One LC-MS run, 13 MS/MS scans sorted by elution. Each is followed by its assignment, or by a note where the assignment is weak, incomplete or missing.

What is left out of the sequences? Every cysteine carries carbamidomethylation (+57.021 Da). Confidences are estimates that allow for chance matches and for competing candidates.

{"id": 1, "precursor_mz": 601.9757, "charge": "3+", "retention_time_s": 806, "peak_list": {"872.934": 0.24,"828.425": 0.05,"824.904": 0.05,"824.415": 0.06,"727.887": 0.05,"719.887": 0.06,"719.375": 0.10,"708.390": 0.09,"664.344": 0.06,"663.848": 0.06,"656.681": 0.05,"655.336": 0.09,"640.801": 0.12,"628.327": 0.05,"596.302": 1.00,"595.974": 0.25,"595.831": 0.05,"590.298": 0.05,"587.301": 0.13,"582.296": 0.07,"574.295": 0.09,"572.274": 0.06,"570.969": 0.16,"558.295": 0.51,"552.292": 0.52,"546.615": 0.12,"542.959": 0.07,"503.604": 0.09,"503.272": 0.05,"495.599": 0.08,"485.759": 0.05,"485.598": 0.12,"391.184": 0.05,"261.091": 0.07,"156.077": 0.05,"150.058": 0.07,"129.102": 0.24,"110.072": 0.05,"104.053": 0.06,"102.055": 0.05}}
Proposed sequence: RAVRETQEREAKAEM
Est. probability: 0.90
Calculated monoisotopic mass: 1802.9057 Da | Precursor mass error: -0.3 ppm | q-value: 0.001 | From protein: Coatomer subunit delta (ARCN1, P48444)
What each peak is: 102.055 E immonium; 104.053 M immonium; 150.058 y1; 261.091 y2-H2O; 485.759 b8^2+; 595.974 prec-H2O^3+; 596.302 prec-NH3^3+; 628.327 b10^2+; 655.336 b11-NH3^2+; 663.848 b11^2+; 664.344 b11^2+ iso1; 719.375 b12-NH3^2+; 727.887 b12^2+; 824.415 y14^2+

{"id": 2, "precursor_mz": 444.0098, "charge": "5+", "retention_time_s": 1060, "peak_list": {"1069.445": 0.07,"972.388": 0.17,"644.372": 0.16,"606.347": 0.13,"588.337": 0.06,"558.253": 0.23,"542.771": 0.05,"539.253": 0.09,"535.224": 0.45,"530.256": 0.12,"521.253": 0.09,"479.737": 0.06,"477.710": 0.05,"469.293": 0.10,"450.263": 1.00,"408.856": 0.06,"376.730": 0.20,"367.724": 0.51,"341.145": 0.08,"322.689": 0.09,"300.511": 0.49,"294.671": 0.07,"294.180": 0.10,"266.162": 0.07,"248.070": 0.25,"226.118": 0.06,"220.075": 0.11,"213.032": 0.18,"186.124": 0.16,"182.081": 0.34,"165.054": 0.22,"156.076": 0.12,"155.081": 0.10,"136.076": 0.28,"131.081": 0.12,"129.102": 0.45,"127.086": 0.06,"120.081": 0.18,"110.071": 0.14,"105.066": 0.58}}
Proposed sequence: SCPGADKGPDTDDPRSKHKF at M+1
Est. probability: 0.60
Other contenders: other (0.40)
What each peak is: 110.071 H immonium; 120.081 F immonium; 220.075 a2; 226.118 PGA internal; 248.070 b2; 294.180 y2; 300.511 y7^3+; 341.145 PGAD internal; 450.263 y7^2+; 535.224 b11-NH3^2+; 606.347 PRSKH internal; 1069.445 b11-NH3

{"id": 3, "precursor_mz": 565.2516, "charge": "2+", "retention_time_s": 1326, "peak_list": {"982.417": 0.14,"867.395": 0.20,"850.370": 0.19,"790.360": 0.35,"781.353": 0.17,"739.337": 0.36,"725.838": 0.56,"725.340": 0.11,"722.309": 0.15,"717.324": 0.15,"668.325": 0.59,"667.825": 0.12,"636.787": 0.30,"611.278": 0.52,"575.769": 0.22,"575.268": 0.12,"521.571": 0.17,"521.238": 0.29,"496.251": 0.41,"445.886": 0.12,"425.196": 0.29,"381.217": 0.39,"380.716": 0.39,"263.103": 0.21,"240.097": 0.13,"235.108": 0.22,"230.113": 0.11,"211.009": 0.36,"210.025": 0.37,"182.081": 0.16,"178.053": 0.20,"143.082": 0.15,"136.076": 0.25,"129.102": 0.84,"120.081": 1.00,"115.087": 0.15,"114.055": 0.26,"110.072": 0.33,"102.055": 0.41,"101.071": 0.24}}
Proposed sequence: FDQQN[Deamidated]GRTY
Est. probability: 0.90
Calculated monoisotopic mass: 1128.4836 Da | Precursor mass error: +4.5 ppm | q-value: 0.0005 | From protein: Histone H1.10 (H1-10, Q92522)
What each peak is: 101.071 Q immonium; 120.081 F immonium; 136.076 Y immonium; 182.081 y1; 235.108 a2; 263.103 b2; 425.196 y7-H2O^2+; 496.251 y4; 611.278 y5; 722.309 y6-NH3; 739.337 y6; 850.370 y7-NH3; 867.395 y7; 982.417 y8

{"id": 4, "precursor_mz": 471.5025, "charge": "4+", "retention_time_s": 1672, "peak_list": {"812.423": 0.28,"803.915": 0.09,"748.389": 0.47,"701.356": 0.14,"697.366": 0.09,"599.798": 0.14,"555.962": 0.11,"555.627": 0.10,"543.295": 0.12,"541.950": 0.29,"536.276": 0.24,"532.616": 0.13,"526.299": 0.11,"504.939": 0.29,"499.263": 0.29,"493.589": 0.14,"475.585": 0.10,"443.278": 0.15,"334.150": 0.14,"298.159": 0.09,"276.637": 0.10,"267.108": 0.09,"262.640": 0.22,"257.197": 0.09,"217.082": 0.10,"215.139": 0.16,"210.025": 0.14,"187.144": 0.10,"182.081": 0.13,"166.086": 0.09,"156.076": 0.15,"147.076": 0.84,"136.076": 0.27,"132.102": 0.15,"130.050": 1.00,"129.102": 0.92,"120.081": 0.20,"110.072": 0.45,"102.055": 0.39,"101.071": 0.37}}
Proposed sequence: KKTLEEEAKTHEAQIQ
Est. probability: 0.85
Other contenders: other (0.15)
Calculated monoisotopic mass: 1881.9796 Da | Precursor mass error: +0.7 ppm | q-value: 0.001 | From protein: Myosin-9 (MYH9, P35579)
What each peak is: 101.071 Q immonium; 102.055 E immonium; 110.072 H immonium; 129.102 b2^2+; 130.050 y1-NH3; 147.076 y1; 187.144 TL-CO internal; 215.139 TL internal; 257.197 b2; 267.108 HE internal; 475.585 b12^3+; 499.263 b13^3+; 541.950 b14^3+; 748.389 b13^2+; 803.915 b14-NH3^2+; 812.423 b14^2+

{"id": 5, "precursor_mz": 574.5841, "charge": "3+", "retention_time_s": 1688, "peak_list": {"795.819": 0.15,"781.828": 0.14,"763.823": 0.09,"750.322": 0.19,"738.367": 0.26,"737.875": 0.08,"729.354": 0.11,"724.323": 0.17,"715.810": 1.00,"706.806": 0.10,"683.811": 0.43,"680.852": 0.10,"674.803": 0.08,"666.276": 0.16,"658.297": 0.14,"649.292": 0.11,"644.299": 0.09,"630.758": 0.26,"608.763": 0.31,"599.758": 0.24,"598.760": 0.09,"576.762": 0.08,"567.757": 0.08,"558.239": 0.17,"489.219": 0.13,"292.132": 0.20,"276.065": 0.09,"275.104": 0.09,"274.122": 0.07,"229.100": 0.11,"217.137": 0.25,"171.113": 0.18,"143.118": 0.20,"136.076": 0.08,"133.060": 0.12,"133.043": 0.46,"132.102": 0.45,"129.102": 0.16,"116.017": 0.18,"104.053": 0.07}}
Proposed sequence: VASCM[Oxidation]HRQETVDCL
Est. probability: 0.90
Calculated monoisotopic mass: 1720.7331 Da | Precursor mass error: -1.5 ppm | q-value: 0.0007 | From protein: Calcium/calmodulin-dependent protein kinase type II subunit alpha (CAMK2A, Q9UQM7)
What each peak is: 104.053 M immonium; 132.102 y1; 133.043 C(cam) immonium; 143.118 a2; 171.113 b2; 274.122 y2-H2O; 276.065 DC internal; 292.132 y2; 558.239 b9^2+; 599.758 b10-H2O^2+; 608.763 b10^2+; 649.292 b11-H2O^2+; 658.297 b11^2+; 706.806 b12-H2O^2+; 715.810 b12^2+; 795.819 b13^2+

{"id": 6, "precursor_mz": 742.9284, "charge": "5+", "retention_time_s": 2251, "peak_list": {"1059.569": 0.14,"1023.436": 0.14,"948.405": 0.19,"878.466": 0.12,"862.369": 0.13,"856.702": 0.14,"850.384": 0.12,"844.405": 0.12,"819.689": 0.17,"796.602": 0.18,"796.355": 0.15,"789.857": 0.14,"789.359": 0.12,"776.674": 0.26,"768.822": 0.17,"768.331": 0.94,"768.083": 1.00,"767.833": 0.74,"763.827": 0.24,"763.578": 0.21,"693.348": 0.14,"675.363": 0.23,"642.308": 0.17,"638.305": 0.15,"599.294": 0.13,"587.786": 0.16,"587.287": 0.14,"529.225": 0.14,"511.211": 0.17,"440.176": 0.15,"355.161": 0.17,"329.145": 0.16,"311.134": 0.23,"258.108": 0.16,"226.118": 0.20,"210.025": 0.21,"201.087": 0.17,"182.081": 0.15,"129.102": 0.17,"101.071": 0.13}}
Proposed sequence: EAQEALPQEEQEGSGSEERGEEKGTSSPDYRHY at M+1
Est. probability: 0.90
Calculated monoisotopic mass: 3708.6048 Da | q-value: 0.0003 | From protein: TBC1 domain family member 9B (TBC1D9B, Q66K14)
What each peak is: 101.071 Q immonium; 182.081 y1; 201.087 b2; 311.134 b3-H2O; 329.145 b3; 355.161 PQE internal; 440.176 b4-H2O; 511.211 b5-H2O; 529.225 b5; 638.305 y4; 642.308 b6; 776.674 y21^3+; 819.689 y22^3+; 850.384 y6; 948.405 y25^3+; 1023.436 y27^3+

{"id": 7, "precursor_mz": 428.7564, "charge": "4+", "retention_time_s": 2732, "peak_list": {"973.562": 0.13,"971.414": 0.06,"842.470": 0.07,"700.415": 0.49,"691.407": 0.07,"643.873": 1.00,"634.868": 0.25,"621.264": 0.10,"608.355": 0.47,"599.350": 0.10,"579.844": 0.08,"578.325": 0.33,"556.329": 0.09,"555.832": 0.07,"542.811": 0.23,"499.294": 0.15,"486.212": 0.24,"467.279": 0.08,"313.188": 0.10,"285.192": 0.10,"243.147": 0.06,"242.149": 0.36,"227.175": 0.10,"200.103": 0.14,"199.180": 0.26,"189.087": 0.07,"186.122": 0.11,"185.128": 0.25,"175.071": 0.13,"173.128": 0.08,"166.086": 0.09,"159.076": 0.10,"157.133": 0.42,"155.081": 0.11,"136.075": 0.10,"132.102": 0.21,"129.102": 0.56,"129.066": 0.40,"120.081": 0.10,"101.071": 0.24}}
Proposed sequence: AGAIIAGGKGGAKEKISAL
Est. probability: 0.90
Calculated monoisotopic mass: 1710.9992 Da | Precursor mass error: -1.6 ppm | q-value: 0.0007 | From protein: Succinate--CoA ligase [ADP/GDP-forming] subunit alpha, mitochondrial (SUCLG1, P53597)
What each peak is: 101.071 a2; 129.066 b2; 132.102 y1; 159.076 SA internal; 185.128 y2-H2O; 186.122 GK internal; 199.180 II-CO internal; 200.103 b3; 227.175 II internal; 242.149 GAI internal; 243.147 GGK internal; 285.192 a4; 313.188 b4; 467.279 y15^3+; 579.844 y12^2+; 599.350 y13-H2O^2+; 608.355 y13^2+; 634.868 y14-H2O^2+; 643.873 y14^2+; 691.407 y15-H2O^2+; 700.415 y15^2+; 973.562 y10

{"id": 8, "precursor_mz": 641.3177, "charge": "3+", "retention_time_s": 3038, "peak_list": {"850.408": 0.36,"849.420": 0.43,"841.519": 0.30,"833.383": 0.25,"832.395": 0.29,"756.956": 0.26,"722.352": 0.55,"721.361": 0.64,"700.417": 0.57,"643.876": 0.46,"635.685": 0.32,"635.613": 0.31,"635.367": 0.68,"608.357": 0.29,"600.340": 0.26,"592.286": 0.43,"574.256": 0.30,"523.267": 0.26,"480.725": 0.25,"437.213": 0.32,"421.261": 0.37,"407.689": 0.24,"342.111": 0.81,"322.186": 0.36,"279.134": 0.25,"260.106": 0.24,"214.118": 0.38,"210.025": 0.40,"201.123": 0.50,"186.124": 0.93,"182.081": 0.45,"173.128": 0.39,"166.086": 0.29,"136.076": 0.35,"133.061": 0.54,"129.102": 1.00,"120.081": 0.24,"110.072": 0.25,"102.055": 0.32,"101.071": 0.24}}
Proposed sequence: SRSNEKEQ[Deamidated]LQGLNDRF
Est. probability: 0.50
Other contenders: SRSNEKEQLQGLN[Deamidated]DRF (0.20); SRSN[Deamidated]EKEQLQGLNDRF (0.05); SRSNEKEQLQ[Deamidated]GLNDRF (0.05); other (0.20)
What each peak is (top candidate): 101.071 Q immonium; 102.055 E immonium; 120.081 F immonium; 166.086 y1; 322.186 y2; 407.689 b7-NH3^2+; 437.213 y3; 480.725 b8^2+; 574.256 b5; 592.286 b10-H2O^2+; 721.361 y6; 832.395 y7-NH3; 849.420 y7

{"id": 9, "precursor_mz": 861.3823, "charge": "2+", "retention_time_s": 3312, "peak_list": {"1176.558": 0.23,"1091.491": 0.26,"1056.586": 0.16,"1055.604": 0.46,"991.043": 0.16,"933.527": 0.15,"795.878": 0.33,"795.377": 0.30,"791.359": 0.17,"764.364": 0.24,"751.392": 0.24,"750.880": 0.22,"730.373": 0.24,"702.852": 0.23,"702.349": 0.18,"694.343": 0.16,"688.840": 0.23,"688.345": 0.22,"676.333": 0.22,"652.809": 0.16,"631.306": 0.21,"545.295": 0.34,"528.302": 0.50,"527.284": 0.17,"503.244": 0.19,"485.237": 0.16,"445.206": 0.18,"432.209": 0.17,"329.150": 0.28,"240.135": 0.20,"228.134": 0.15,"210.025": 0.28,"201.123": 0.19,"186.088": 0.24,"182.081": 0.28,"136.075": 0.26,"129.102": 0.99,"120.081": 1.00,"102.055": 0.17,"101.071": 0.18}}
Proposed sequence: VSESKETASGDVDSFY at M+1
Est. probability: 0.60
Other contenders: other (0.40)
What each peak is: 102.055 E immonium; 120.081 F immonium; 136.075 Y immonium; 182.081 y1; 329.150 y2; 1091.491 b11

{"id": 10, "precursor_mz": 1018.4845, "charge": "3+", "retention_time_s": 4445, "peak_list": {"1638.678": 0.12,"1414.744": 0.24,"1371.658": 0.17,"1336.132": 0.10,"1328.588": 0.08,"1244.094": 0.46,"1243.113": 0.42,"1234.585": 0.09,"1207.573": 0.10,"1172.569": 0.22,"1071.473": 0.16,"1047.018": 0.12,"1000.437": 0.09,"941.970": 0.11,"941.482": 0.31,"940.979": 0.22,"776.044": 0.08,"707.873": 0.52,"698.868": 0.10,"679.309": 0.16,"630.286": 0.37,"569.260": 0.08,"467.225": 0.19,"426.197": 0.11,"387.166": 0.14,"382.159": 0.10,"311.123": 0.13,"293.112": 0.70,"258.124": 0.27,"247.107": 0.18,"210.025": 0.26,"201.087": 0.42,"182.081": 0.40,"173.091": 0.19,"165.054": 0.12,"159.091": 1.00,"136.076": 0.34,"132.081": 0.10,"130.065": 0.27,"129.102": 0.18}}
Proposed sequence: YKKQAQVATGGGPGAPPGSQPDYSAAWAEY at M+1
Est. probability: 0.90
Calculated monoisotopic mass: 3051.4363 Da | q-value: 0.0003 | From protein: Far upstream element-binding protein 2 (KHSRP, Q92945)
What each peak is: 136.076 Y immonium; 159.091 W immonium; 173.091 AT internal; 182.081 y1; 201.087 AE internal; 258.124 AW internal; 293.112 y2-H2O; 311.123 y2; 382.159 y3; 387.166 WAE internal; 467.225 PPGSQ internal; 698.868 b15-H2O^2+; 707.873 b15^2+; 940.979 b20^2+; 941.482 b20^2+ iso1; 1047.018 b22^2+; 1207.573 b25^2+; 1234.585 b26-NH3^2+; 1243.113 b26^2+; 1336.132 b27^2+; 1371.658 b28^2+; 1414.744 b15; 1638.678 y15

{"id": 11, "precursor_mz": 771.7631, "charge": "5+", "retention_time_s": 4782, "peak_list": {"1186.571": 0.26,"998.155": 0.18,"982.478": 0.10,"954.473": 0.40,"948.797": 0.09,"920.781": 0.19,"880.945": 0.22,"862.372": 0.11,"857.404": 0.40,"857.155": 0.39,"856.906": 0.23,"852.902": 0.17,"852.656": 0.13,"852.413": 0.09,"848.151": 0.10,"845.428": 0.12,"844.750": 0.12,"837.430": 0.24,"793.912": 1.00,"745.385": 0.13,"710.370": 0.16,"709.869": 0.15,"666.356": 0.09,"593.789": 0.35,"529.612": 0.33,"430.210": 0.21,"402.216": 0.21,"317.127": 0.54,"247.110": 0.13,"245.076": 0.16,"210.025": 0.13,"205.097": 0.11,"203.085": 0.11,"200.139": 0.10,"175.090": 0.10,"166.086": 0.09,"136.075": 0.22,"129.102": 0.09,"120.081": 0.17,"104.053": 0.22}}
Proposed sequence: MANLPN[Deamidated]GYMTDLQRPDSSTSSPASPAMERRHPQPL at M+1
Est. probability: 0.90
Calculated monoisotopic mass: 3852.7982 Da | From protein: Synapsin-3 (SYN3, O14994)
What each peak is: 104.053 M immonium; 136.075 Y immonium; 175.090 a2; 203.085 b2; 317.127 b3; 402.216 a4; 430.210 b4; 529.612 y14^3+; 666.356 y11^2+; 709.869 y12^2+; 710.370 y12^2+ iso1; 745.385 y13^2+; 793.912 y14^2+; 837.430 y15^2+; 844.750 y23^3+; 862.372 b8; 880.945 y16^2+; 920.781 y25^3+; 954.473 y26^3+; 998.155 y27^3+

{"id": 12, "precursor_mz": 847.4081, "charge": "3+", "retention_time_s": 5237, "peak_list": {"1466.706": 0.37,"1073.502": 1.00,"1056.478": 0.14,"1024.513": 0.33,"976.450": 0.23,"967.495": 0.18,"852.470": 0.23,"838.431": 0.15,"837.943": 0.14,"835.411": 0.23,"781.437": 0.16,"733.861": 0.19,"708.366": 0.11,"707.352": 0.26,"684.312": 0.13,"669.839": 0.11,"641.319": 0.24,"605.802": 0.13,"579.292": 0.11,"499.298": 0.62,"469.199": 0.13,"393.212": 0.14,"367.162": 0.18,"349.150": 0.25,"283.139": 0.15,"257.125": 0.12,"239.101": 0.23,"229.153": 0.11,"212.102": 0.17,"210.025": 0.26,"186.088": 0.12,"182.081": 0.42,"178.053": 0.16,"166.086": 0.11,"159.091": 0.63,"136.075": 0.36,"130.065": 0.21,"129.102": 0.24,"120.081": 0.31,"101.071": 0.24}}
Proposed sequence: GSRVVPNAAN[Deamidated]GWAGQPPPTWQQGY at M+1
Est. probability: 0.90
Calculated monoisotopic mass: 2538.2040 Da | From protein: DAZ-associated protein 1 (DAZAP1, Q96EP5)
What each peak is: 101.071 Q immonium; 136.075 Y immonium; 159.091 W immonium; 182.081 y1; 186.088 NA internal; 212.102 PN internal; 239.101 y2; 257.125 QQ internal; 283.139 PNA internal; 349.150 y3-H2O; 367.162 y3; 393.212 PPPT internal; 499.298 b5; 579.292 PPPTW internal; 605.802 b12^2+; 641.319 b13^2+; 669.839 b14^2+; 707.352 PPPTWQ internal; 733.861 b15^2+; 781.437 b8; 852.470 b9; 967.495 b10; 976.450 y8; 1024.513 b11; 1056.478 y9-NH3; 1073.502 y9; 1466.706 b15

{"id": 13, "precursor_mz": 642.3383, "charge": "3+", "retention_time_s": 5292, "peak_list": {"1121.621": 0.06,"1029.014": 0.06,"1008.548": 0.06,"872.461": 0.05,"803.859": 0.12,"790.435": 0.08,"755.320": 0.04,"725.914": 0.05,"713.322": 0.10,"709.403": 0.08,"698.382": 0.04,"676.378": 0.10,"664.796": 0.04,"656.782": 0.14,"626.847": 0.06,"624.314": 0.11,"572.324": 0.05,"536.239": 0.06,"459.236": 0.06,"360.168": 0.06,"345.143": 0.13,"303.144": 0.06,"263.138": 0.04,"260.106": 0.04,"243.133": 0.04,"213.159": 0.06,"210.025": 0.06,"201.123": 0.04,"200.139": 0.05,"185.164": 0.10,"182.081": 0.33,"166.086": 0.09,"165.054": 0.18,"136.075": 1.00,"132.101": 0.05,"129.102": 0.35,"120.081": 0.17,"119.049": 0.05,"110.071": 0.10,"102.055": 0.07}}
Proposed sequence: AKCVLAEVPRQVVEYY at M+1
Est. probability: 0.99
Calculated monoisotopic mass: 1922.9924 Da | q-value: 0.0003 | From protein: Copine-6 (CPNE6, O95741)
What each peak is: 102.055 E immonium; 136.075 Y immonium; 182.081 y1; 185.164 VL-CO internal; 200.139 b2; 213.159 VL internal; 260.106 CV internal; 345.143 y2; 360.168 b3; 459.236 b4; 572.324 b5; 626.847 b11^2+; 676.378 b12^2+; 709.403 PRQVVE internal; 725.914 b13^2+; 790.435 b14^2+

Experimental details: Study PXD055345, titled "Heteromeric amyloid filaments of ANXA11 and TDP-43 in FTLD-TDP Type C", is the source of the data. The specimen is from Homo sapiens. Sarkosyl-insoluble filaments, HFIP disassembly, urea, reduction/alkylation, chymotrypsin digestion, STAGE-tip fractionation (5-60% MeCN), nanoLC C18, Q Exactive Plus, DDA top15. The peptides come from proteins digested with chymotrypsin. Spectra were recorded on Q Exactive Plus using HCD fragmentation.